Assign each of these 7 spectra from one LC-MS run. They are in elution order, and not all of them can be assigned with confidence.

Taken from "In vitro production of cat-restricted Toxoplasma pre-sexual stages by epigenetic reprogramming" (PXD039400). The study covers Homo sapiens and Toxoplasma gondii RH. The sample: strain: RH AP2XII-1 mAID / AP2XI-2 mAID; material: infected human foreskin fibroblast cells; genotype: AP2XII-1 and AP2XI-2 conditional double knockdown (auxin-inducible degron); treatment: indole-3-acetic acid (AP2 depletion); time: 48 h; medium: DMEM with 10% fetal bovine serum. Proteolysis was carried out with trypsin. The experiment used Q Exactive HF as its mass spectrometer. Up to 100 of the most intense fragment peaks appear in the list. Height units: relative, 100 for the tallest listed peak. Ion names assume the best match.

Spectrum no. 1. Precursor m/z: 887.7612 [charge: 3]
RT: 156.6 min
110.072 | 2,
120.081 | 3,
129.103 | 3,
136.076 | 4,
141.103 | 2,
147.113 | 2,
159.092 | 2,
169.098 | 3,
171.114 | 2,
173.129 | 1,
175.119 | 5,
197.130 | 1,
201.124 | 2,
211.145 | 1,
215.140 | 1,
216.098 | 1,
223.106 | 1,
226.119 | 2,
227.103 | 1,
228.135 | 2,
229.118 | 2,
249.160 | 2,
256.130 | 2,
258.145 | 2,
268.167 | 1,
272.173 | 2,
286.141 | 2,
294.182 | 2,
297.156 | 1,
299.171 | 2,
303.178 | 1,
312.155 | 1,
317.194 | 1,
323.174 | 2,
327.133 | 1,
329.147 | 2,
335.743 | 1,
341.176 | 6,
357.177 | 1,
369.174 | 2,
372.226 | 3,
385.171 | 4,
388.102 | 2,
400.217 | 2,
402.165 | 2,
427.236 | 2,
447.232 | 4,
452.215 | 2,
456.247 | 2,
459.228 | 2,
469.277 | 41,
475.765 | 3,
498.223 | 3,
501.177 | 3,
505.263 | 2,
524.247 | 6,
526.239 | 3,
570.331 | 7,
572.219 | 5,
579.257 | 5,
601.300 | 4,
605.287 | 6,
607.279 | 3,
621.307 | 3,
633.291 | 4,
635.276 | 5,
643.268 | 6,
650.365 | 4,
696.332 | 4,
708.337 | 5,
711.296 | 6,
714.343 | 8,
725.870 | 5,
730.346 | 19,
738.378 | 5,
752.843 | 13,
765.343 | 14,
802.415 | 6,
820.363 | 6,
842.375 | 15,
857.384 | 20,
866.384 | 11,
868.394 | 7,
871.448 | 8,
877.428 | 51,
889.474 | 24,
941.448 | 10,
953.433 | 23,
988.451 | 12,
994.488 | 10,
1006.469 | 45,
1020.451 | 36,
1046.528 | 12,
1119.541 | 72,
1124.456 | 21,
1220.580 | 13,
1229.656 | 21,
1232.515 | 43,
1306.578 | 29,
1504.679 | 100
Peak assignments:
147.113 y(1) +K
372.226 y(3) +PQ
469.277 y(4) +P
570.331 y(5) +T
730.346 y(6) +C[Carbamidomethyl]
877.428 y(7) +F
1006.469 y(8) +E
1119.541 y(9) +L
171.114 b(2) +AV
299.171 b(4) +AG
714.343 b(9)
1232.515 b(15)
129.103 y(1)-H2O
258.145 y(2)-NH3
988.451 y(8)-H2O
601.300 y(10)-NH3^2
696.332 b(9)-H2O
868.394 b(11)-H2O
216.098 internal SGA
228.135 internal VAG
268.167 internal GPL
323.174 internal PPQ
357.177 internal VAGE
120.081 Imm-F
Likeliest peptide: AVAGESGAAN[Deamidated]GSDSGPLVLEFC[Carbamidomethyl]TPPQK at M+1
Certainty: 80%
Alternatives: AVAGESGAANGSDSGPLVLEFC[Carbamidomethyl]TPPQK at M+2 - 10%
Either deamidation, or the instrument picked a heavier isotope.
Taxon: Toxoplasma gondii

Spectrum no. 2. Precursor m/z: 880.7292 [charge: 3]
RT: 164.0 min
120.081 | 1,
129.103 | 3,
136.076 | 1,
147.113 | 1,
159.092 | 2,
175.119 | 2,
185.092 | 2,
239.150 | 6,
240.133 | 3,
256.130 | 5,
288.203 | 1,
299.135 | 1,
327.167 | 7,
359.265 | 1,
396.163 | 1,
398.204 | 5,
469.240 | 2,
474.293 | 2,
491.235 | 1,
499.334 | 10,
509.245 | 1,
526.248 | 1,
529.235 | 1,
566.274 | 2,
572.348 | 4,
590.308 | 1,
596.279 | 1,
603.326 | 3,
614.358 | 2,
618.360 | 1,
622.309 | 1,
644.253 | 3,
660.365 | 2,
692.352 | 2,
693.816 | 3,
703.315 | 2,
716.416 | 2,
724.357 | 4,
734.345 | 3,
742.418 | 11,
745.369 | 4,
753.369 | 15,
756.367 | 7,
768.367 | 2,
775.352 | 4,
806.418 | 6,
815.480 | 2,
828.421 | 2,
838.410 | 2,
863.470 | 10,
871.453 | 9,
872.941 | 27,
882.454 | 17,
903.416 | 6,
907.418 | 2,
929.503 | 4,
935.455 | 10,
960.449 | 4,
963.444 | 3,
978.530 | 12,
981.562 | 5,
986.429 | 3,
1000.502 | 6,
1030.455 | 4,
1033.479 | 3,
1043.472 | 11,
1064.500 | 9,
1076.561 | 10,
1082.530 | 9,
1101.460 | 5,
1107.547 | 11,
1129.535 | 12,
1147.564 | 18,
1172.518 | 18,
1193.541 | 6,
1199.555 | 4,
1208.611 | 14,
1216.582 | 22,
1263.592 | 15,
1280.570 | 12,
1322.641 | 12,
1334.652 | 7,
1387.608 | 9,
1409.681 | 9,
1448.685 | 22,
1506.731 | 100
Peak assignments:
175.119 y(1) +R
288.203 y(2) +L
572.348 y(5) +GNI
806.418 y(7) +SM[Oxidation]
935.455 y(8) +E
1064.500 y(9) +E
1193.541 y(10) +E
1280.570 y(11) +S
396.163 b(5)
509.245 b(6) +I
566.274 b(7) +G
1043.472 b(10) +WQY
1172.518 b(11) +E
742.418 y(7)-CH4SO
1000.502 y(9)-CH4SO
1216.582 y(11)-CH4SO
491.235 b(6)-H2O
734.345 b(8)-H2O
136.076 Imm-Y
159.092 Imm-W
Likeliest peptide: GGHGSIGWQYEWSEEESM[Oxidation]GNILR at M+2
Certainty: 90%
Calculated mass: 2637.1554 Da | Matched intensity: 21% | Taxon: Toxoplasma gondii

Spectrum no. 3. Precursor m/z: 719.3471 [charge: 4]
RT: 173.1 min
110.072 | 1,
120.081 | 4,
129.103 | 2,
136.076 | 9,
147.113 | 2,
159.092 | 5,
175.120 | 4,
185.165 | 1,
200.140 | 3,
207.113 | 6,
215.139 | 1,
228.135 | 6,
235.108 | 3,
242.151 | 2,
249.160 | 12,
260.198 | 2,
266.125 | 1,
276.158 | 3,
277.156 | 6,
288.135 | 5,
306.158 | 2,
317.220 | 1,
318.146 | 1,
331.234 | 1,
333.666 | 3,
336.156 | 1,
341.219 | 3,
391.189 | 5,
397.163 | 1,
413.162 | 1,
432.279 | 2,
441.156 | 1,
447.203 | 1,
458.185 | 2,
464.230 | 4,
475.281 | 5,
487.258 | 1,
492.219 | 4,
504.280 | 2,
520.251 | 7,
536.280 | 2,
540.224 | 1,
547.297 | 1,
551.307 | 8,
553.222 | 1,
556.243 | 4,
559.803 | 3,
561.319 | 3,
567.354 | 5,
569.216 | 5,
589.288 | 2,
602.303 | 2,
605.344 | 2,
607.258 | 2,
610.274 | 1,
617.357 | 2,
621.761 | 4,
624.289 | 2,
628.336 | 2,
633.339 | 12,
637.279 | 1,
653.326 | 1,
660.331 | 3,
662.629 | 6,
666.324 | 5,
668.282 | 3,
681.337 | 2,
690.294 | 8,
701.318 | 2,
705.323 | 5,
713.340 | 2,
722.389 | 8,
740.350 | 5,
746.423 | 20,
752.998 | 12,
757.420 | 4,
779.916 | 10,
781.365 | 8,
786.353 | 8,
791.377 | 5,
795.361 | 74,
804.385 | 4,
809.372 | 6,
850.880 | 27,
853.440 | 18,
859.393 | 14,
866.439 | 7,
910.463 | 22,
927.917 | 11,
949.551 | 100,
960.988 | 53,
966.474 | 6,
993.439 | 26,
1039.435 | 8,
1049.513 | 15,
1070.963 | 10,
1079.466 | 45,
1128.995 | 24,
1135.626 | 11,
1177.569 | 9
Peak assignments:
175.120 y(1) +R
551.307 y(4) +YGR
276.158 y(4)^2
666.324 y(5) +D
333.666 y(5)^2
781.365 y(6) +D
391.189 y(6)^2
556.243 y(10)^2
621.761 y(11)^2 +M
690.294 y(12)^2 +H
795.361 y(14)^2 +PL
859.393 y(15)^2 +Q
927.917 y(16)^2 +H
993.439 y(17)^2 +M
662.629 y(17)^3
1079.466 y(19)^2 +GD
1128.995 y(20)^2 +V
752.998 y(20)^3
277.156 b(2) +YI
504.280 b(4) +IN
617.357 b(5) +L
910.463 b(16)^2
786.353 y(14)-H2O^2
850.880 y(15)-NH3^2
1070.963 y(19)-NH3^2
487.258 b(4)-NH3
249.160 a(2)
200.140 internal IN-CO
228.135 internal IN
266.125 internal HQ
341.219 internal IIN
397.163 internal MHQ
413.162 internal HMGS
441.156 internal GDMH
492.219 internal DYGR
110.072 Imm-H
136.076 Imm-Y
Likeliest peptide: YIINLVGDMHQPLHMGSADDDYGRR at M+1
Certainty: 99%
Calculated mass: 2872.3385 Da | Matched intensity: 48% | Taxon: Toxoplasma gondii

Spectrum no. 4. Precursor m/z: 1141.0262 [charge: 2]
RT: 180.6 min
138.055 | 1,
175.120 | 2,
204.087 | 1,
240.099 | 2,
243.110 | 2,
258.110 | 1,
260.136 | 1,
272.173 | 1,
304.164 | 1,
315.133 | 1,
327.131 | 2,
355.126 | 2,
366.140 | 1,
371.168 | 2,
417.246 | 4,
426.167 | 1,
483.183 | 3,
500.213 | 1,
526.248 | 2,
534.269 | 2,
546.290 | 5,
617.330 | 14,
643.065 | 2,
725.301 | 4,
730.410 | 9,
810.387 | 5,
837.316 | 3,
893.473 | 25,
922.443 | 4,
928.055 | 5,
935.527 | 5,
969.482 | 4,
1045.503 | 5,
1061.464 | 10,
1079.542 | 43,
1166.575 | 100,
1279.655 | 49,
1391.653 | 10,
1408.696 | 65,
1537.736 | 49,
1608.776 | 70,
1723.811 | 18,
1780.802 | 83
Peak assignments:
175.120 y(1) +R
304.164 y(2) +E
417.246 y(3) +L
546.290 y(4) +E
617.330 y(5) +A
730.410 y(6) +L
893.473 y(7) +Y
1079.542 y(9) +GE
1166.575 y(10) +S
1279.655 y(11) +L
1408.696 y(12) +E
1537.736 y(13) +E
1608.776 y(14) +A
1723.811 y(15) +D
1780.802 y(16) +G
243.110 b(3) +GGQ
371.168 b(4) +Q
500.213 b(5) +E
1391.653 y(12)-NH3
483.183 b(5)-NH3
240.099 internal QE-H2O
258.110 internal QE
315.133 internal QEG
Likeliest peptide: GGQQEGDAEELSGEYLAELER at M+1
Certainty: 99%
Calculated mass: 2279.0190 Da | Matched intensity: 90% | Taxon: Toxoplasma gondii

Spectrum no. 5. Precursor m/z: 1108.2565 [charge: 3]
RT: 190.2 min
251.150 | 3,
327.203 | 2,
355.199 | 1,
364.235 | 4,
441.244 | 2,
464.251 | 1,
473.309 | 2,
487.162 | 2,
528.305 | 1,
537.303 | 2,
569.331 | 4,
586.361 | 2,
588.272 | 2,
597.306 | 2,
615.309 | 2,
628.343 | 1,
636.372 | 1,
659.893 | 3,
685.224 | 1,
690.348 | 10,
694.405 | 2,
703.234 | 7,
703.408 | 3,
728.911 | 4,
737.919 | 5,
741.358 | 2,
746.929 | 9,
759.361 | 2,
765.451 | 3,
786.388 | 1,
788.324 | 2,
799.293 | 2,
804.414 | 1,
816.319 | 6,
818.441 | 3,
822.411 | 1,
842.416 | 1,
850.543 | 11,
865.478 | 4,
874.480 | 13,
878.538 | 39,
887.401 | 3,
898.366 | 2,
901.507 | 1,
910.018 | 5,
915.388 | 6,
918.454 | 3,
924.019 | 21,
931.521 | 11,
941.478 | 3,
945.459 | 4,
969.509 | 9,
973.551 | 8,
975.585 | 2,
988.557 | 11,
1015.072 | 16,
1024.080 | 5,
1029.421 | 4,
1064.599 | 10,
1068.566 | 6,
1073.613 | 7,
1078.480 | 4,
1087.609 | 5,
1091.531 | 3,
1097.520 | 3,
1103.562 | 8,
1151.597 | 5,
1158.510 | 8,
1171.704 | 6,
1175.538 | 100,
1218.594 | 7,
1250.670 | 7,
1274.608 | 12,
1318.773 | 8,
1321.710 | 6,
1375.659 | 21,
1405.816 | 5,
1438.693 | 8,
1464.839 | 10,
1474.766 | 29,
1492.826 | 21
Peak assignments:
473.309 y(4)
804.414 y(7) +DTD
918.454 y(8) +N
1078.480 y(9) +C[Carbamidomethyl]
1175.538 y(10) +P
588.272 y(10)^2
1274.608 y(11) +V
1375.659 y(12) +T
441.244 b(3) +RHF
569.331 b(4) +K
765.451 b(6) +PV
878.538 b(7) +L
975.585 b(8) +P
1171.704 b(10) +PV
586.361 b(10)^2
1318.773 b(11) +F
659.893 b(11)^2
1405.816 b(12) +S
703.408 b(12)^2
1492.826 b(13) +S
746.929 b(13)^2
874.480 b(16)^2 +PTG
924.019 b(17)^2 +V
973.551 b(18)^2 +V
1024.080 b(19)^2 +T
1073.613 b(20)^2 +V
786.388 y(7)-H2O
1158.510 y(10)-NH3
528.305 b(9)-NH3^2
694.405 b(12)-H2O^2
737.919 b(13)-H2O^2
865.478 b(16)-H2O^2
1015.072 b(19)-H2O^2
1064.599 b(20)-H2O^2
1250.670 b(23)-NH3^2
850.543 a(7)
1464.839 a(13)
327.203 internal LVN
355.199 internal PTGV
487.162 internal PC[Carbamidomethyl]ND
703.234 internal PC[Carbamidomethyl]NDTD
Likeliest peptide: RHFKPVLPPVFSSPTGVVTVPC[Carbamidomethyl]NDTDLVNK at M+2
Certainty: 99%
Calculated mass: 3319.7387 Da | Matched intensity: 68% | Taxon: Toxoplasma gondii

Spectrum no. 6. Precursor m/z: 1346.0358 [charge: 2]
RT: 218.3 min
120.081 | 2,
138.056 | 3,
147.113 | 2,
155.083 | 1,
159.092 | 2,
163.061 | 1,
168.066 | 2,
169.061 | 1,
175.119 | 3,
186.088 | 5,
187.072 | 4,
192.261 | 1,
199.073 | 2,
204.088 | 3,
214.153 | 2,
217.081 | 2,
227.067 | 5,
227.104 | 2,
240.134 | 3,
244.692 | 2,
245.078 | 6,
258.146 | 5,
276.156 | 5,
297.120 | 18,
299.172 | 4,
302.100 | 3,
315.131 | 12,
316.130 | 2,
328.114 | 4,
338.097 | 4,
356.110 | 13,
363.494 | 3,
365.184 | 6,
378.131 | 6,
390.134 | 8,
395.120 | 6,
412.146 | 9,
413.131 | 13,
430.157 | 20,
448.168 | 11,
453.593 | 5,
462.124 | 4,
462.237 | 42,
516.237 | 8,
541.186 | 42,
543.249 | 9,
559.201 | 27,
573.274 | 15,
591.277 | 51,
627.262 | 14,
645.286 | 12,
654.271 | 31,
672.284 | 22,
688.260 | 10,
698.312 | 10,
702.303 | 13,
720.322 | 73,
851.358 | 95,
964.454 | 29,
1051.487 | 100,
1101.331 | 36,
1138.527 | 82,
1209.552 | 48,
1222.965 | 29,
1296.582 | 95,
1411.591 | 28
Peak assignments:
147.113 y(1) +K
276.156 y(2) +E
462.237 y(3) +W
591.277 y(4) +E
720.322 y(5) +E
851.358 y(6) +M
964.454 y(7) +L
1051.487 y(8) +S
1209.552 y(10) +AS
1296.582 y(11) +S
245.078 b(2) +ED
559.201 b(5) +EGQ
672.284 b(6) +L
258.146 y(2)-H2O
573.274 y(4)-H2O
227.067 b(2)-H2O
356.110 b(3)-H2O
413.131 b(4)-H2O
541.186 b(5)-H2O
654.271 b(6)-H2O
217.081 a(2)
169.061 internal EG-H2O
186.088 internal GQ
187.072 internal EG
297.120 internal EGQ-H2O
299.172 internal GQL
302.100 internal DEG
315.131 internal EGQ
316.130 internal EW
378.131 internal FDD
390.134 internal MEE
430.157 internal DEGQ
120.081 Imm-F
159.092 Imm-W
Likeliest peptide: EDEGQLFDDDDDSASSLMEEWEK at M+1
Certainty: 99%
Calculated mass: 2689.0497 Da | Matched intensity: 71% | Taxon: Toxoplasma gondii

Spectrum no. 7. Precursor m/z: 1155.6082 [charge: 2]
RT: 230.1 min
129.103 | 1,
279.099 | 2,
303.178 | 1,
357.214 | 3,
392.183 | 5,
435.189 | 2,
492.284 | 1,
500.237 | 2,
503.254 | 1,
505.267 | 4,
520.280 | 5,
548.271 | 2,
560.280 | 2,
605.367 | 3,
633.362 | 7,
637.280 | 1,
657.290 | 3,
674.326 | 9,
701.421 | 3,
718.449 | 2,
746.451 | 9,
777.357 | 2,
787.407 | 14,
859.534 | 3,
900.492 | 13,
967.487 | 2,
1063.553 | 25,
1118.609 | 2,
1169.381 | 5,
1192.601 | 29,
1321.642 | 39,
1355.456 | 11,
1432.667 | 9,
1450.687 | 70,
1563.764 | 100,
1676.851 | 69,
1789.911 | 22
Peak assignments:
303.178 y(2) +QR
560.280 y(4) +QE
674.326 y(5) +N
787.407 y(6) +L
900.492 y(7) +I
1063.553 y(8) +Y
1192.601 y(9) +E
1321.642 y(10) +E
1450.687 y(11) +E
1563.764 y(12) +L
1676.851 y(13) +L
357.214 b(3) +IKD
520.280 b(4) +Y
633.362 b(5) +L
746.451 b(6) +L
859.534 b(7) +L
657.290 y(5)-NH3
1432.667 y(11)-H2O
503.254 b(4)-NH3
492.284 a(4)
605.367 a(5)
718.449 a(6)
279.099 internal DY
392.183 internal DYL
505.267 internal DYLL
Likeliest peptide: IKDYLLLEEEYILNQEQR at M+1
Certainty: 98%
Calculated mass: 2308.1951 Da | Matched intensity: 89% | Taxon: Toxoplasma gondii